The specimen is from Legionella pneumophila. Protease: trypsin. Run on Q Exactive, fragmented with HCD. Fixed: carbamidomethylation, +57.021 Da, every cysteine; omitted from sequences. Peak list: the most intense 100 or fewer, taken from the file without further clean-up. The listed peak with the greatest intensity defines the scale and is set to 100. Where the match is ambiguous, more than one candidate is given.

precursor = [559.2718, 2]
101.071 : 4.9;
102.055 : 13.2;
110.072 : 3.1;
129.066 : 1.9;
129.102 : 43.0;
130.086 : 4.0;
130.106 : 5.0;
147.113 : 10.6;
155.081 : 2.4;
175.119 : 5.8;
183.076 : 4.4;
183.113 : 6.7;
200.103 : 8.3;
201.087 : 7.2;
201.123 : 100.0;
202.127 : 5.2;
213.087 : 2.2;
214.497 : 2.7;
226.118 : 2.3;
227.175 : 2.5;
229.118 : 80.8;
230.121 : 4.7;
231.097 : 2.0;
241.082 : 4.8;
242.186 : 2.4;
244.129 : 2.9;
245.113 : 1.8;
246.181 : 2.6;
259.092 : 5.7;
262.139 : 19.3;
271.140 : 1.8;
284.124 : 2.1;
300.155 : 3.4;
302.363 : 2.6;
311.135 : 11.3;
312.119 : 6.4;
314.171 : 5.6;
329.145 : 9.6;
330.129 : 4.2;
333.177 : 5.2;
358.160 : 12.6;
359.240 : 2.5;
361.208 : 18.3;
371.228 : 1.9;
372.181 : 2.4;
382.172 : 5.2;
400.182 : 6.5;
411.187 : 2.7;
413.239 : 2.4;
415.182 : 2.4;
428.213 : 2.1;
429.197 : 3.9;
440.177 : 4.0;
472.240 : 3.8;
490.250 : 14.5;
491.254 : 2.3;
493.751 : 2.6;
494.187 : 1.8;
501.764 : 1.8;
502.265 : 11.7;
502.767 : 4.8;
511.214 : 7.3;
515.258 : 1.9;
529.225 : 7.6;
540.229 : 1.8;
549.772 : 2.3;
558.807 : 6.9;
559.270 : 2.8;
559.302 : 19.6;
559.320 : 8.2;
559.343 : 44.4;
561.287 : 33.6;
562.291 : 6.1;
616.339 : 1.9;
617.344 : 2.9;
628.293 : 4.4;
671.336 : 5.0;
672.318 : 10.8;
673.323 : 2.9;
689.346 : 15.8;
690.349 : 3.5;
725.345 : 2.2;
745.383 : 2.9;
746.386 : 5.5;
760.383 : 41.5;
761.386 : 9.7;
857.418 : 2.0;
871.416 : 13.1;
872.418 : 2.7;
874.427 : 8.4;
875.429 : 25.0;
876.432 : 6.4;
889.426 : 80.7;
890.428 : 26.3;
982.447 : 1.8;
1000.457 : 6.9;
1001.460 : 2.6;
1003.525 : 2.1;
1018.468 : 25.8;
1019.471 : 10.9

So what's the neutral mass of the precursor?
1116.529 Da, obtained as 2 × (m/z − 1.00728).

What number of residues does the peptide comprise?
Length: 10 residues.

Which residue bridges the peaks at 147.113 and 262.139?
They sit 115.026 apart, and that matches aspartate (D) (residue mass 115.027).

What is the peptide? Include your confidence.
VEEAQAEVDK
Confidence: confident, 99%
Other candidates: none found

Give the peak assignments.
147.11 y1, 262.14 y2, 361.21 y3, 490.25 y4, 561.29 y5, 689.35 y6, 760.38 y7, 889.43 y8, 1018.47 y9, 229.12 b2, 358.16 b3, 429.20 b4, 628.29 b6, 129.10 y1-18, 130.09 y1-17, 244.13 y2-18, 245.11 y2-17, 472.24 y4-18, 671.34 y6-18, 672.32 y6-17, 372.18 y7-17^2, 871.42 y8-18, 1000.46 y9-18, 411.19 b4-18, 540.23 b5-17, 201.12 a2, 559.27 parent^2, 183.08 int. EA-18, 200.10 int. AQ, 201.09 int. EA, 231.10 int. EE-28, 241.08 int. EE-18, 259.09 int. EE, 271.14 int. AQA, 300.16 int. AEV, 311.14 int. EAQ-18, 312.12 int. EEA-18, 329.15 int. EAQ, 330.13 int. EEA, 400.18 int. EAQA, 415.18 int. AEVD, 428.21 int. QAEV, 101.07 imm(Q), 102.06 imm(E), 130.11 y1-18 13C, 202.13 a2 13C, 230.12 b2 13C, 491.25 y4 13C, 562.29 y5 13C, 673.32 y6-17 13C, 690.35 y6 13C, 761.39 y7 13C, 872.42 y8-18 13C, 890.43 y8 13C, 1001.46 y9-18 13C, 1019.47 y9 13C